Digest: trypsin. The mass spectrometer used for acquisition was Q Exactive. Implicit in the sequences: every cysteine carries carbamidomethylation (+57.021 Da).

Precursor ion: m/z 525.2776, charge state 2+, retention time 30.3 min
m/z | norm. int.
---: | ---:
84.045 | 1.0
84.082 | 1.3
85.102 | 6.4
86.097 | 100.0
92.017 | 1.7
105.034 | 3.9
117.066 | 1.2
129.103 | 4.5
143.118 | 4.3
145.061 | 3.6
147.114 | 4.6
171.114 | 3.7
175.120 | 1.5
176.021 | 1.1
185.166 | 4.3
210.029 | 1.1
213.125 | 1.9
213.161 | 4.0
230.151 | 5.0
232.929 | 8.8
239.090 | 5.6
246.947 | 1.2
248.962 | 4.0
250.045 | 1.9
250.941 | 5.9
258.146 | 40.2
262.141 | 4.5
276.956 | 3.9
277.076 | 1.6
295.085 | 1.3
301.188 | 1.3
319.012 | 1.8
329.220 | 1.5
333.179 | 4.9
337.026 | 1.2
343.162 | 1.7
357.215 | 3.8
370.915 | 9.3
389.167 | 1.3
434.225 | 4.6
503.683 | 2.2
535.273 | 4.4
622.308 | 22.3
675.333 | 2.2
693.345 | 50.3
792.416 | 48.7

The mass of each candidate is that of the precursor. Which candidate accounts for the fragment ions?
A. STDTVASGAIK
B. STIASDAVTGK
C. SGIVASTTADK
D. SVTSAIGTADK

Option: C; peptide: SGIVASTTADK.

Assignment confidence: 0.99
What each peak is: 84.08 (imm(K-NH3)); 86.10 (imm(L/I)); 117.07 (a2); 129.10 (y1-H2O); 143.12 (int. GI-CO); 145.06 (b2); 147.11 (y1); 171.11 (int. GI); 185.17 (int. IV-CO); 213.16 (int. IV); 230.15 (a3); 258.15 (b3); 262.14 (y2); 329.22 (a4); 333.18 (y3); 357.22 (b4); 389.17 (int. TTAD); 434.23 (y4); 535.27 (y5); 622.31 (y6); 675.33 (y7-H2O); 693.35 (y7); 792.42 (y8)